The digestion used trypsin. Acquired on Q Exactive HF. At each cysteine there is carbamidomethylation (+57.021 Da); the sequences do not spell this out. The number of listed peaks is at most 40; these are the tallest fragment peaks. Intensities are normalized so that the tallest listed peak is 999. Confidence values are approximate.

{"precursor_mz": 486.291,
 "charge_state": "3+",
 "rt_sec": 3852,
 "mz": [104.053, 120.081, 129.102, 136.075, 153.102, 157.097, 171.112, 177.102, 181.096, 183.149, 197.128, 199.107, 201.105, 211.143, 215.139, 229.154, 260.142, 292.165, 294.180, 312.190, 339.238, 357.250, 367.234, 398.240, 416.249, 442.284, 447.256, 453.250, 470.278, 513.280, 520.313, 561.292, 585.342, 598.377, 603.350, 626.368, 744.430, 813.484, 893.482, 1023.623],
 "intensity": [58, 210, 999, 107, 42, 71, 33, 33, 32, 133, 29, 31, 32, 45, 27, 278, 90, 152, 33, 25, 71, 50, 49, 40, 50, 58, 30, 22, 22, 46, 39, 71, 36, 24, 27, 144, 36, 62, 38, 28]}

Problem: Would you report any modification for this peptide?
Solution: None to report.

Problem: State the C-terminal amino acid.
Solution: Leucine or isoleucine (L/I).

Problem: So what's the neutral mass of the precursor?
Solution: 1455.851 Da, calculated as (m/z − 1.00728) × 3.

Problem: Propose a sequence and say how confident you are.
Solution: GVMKPIPTLYKPL
Match confidence: 99%

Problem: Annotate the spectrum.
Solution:
m/z 229.154: y2 +PL
m/z 357.250: y3 +K
m/z 520.313: y4 +Y
m/z 416.249: y7++ +PTL
m/z 157.097: b2 +GV
m/z 513.280: b5 +MKP
m/z 626.368: b6 +I
m/z 211.143: y2-H2O
m/z 339.238: y3-H2O
m/z 813.484: y7-H2O
m/z 1023.623: y9-H2O
m/z 129.102: a2
m/z 260.142: a3
m/z 598.377: a6
m/z 171.112: PT-CO internal
m/z 181.096: PT-H2O internal
m/z 197.128: TL-H2O internal
m/z 199.107: PT internal
m/z 215.139: TL internal
m/z 292.165: YK internal
m/z 294.180: IPT-H2O internal
m/z 312.190: IPT internal
m/z 470.278: MKPI internal
m/z 603.350: PTLYK internal
m/z 104.053: M immonium
m/z 136.075: Y immonium

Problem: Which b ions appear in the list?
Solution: b2, b5 and b6.